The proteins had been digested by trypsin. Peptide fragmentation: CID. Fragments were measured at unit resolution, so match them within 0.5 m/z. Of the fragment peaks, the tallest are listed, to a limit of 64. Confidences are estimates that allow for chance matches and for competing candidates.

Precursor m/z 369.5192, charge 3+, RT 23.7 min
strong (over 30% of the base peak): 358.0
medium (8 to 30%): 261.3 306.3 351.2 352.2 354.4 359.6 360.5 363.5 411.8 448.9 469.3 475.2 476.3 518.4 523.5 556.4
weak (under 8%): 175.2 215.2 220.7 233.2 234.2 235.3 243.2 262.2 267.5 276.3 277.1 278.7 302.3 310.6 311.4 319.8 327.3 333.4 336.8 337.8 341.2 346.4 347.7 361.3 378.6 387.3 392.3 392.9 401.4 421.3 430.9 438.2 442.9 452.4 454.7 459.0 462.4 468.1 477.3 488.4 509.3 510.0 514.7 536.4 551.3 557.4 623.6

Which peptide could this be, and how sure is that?
ATHLQSYMR (prob. 99%)

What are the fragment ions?
175.2 y1; 306.3 y2; 469.3 y3; 518.4 y8++; 551.3 b5; 556.4 y4; 557.4 y4 isotope